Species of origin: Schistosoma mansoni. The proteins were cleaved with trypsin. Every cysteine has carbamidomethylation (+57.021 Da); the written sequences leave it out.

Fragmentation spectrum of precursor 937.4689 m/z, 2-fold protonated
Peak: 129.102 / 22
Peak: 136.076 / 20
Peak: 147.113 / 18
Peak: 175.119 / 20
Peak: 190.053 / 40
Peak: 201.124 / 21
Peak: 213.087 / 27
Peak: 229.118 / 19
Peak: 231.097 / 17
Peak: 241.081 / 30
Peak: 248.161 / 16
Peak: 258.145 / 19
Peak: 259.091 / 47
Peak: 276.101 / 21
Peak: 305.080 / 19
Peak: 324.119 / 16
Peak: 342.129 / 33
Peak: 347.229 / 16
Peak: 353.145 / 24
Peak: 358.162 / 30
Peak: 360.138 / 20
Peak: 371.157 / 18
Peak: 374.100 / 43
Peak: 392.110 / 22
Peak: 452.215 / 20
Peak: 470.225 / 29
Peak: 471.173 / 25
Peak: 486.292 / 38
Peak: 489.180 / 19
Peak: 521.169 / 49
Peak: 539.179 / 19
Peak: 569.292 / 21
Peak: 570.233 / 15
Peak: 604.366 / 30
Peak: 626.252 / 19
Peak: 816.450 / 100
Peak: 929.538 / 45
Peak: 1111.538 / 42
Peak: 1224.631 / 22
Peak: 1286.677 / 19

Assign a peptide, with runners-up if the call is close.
{"ETEEVEEVLPDGTVVTK": 0.99}

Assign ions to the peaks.
129.102 = y1-H2O, 147.113 = y1, 213.087 = b2-H2O, 231.097 = b2, 248.161 = y2, 258.145 = int GTV, 342.129 = b3-H2O, 347.229 = y3, 358.162 = int EEV, 360.138 = b3, 371.157 = int PDGT, 470.225 = int PDGTV, 471.173 = b4-H2O, 489.180 = b4, 569.292 = int PDGTVV, 570.233 = b5-H2O, 604.366 = y6, 816.450 = y8, 929.538 = y9, 1286.677 = y12

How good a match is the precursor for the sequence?
Calculated m/z: 937.4675; error: +1.5 ppm.

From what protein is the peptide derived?
ZU5 domain-containing protein (A0A5K4FFN6), residues 2242 to 2258; the same sequence is also encoded elsewhere (other genes: 2).

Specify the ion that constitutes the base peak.
mz=816.450; ion=y8; description=the last 8 residues (PDGTVVTK), charge 1+

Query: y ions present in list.
y1, y2, y3, y6, y8, y9 and y12.